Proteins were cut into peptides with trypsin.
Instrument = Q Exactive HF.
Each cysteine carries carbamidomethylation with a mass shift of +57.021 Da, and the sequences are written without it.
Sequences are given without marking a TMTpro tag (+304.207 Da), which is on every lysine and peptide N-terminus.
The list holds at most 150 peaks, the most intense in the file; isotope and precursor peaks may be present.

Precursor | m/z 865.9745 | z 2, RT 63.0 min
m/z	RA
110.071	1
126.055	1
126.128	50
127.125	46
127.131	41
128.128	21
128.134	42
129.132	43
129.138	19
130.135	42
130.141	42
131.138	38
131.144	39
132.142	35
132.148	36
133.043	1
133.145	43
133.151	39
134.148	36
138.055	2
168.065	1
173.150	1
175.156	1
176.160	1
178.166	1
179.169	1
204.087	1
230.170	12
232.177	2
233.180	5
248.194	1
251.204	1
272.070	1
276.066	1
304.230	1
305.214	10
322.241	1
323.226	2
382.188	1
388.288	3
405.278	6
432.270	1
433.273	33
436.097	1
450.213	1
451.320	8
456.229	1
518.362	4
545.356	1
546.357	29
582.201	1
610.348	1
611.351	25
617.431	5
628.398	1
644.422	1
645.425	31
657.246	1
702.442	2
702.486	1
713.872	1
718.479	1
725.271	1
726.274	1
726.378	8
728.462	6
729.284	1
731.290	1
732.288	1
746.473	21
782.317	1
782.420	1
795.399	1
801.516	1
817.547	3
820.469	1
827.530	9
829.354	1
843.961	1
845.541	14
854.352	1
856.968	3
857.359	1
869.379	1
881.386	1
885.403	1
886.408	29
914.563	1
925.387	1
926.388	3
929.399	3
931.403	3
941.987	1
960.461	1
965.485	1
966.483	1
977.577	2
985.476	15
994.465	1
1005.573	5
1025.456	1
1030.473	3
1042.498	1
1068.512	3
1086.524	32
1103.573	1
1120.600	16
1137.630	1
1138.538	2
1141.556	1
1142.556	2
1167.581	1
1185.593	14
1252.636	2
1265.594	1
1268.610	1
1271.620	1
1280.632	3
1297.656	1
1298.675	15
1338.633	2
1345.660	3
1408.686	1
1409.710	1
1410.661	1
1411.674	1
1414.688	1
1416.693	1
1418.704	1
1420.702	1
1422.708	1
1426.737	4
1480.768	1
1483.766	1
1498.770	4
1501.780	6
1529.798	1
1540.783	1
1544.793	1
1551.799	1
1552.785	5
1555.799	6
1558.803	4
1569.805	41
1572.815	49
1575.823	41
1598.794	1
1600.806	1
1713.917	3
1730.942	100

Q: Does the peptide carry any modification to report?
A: The answer is no.

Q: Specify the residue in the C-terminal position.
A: Lysine [K].

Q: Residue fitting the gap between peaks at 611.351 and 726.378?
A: Difference 115.027, in line with aspartate (D) (residue mass 115.027).

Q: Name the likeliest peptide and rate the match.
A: QLVTVCDCK - 99%

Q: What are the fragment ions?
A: reporter ion = 126.128; reporter ion = 127.125; reporter ion = 127.131; reporter ion = 128.128; reporter ion = 128.134; reporter ion = 129.132; reporter ion = 129.138; reporter ion = 130.135; reporter ion = 130.141; reporter ion = 131.138; reporter ion = 131.144; reporter ion = 132.142; reporter ion = 132.148; imm C(cam) = 133.043; reporter ion = 133.145; reporter ion = 133.151; reporter ion = 134.148; int CD = 276.066; whole tag = 305.214; a_1 = 405.278; b_1 = 433.273; int CDC = 436.097; y_1 = 451.320; a_2 = 518.362; b_2 = 546.357; y_2 = 611.351; a_3 = 617.431; b_3-NH3 = 628.398; b_3 = 645.425; a_4 = 718.479; y_3 = 726.378; b_4-H2O = 728.462; b_4 = 746.473; a_5 = 817.547; b_5-H2O = 827.530; b_5 = 845.541; p-H2O++ = 856.968; y_4-NH3 = 869.379; y_4 = 886.408; a_6 = 977.577; y_5 = 985.476; b_6 = 1005.573; y_6-H2O = 1068.512; y_6 = 1086.524; b_7-NH3 = 1103.573; b_7 = 1120.600; y_7-H2O = 1167.581; y_7 = 1185.593; a_8 = 1252.636; b_8 = 1280.632; y_8 = 1298.675; p = 1730.942